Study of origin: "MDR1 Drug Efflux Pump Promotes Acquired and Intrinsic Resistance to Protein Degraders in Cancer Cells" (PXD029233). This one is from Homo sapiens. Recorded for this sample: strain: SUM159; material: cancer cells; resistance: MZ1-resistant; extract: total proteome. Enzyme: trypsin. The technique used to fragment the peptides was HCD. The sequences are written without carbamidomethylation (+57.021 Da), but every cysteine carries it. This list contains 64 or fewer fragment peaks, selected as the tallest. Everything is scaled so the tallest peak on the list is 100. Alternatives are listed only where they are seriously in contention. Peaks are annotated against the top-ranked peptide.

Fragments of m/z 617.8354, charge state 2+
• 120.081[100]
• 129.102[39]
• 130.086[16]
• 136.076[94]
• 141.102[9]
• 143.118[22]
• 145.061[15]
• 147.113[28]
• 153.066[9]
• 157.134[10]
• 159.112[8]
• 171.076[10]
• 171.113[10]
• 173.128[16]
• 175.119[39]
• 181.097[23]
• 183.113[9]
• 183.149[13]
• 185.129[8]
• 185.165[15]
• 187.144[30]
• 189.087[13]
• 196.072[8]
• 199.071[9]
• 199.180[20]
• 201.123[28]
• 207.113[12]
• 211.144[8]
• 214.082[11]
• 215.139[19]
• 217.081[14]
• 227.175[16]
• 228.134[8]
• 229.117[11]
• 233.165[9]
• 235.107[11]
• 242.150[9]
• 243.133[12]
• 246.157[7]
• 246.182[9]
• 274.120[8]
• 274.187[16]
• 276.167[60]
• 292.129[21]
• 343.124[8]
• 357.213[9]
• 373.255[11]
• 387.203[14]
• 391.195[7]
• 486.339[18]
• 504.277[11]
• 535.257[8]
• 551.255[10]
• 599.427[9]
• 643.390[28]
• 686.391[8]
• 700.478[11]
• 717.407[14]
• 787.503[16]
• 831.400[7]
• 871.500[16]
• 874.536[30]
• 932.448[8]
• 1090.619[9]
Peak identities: y1 +R (175.119), y2 +V (274.187), y3 +V (373.255), y4 +L (486.339), y5 +I (599.427), y6 +T (700.478), y7 +S (787.503), y8 +S (874.536), y10 +SE (1090.619), b1 +[+43.0058]-T (145.061), b2-H2O (214.082), b3-H2O (343.124)
Candidate: [+43.0058]-TSESSTILVVR
Certainty: strong, 85%
Molecular formula: C51H91N15O20 | Monoisotopic mass: 1233.6565 Da | Intensity explained: 17% | Bonds covered: 9 of 10 | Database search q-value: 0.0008 | Stretches of unproven order: S2-E3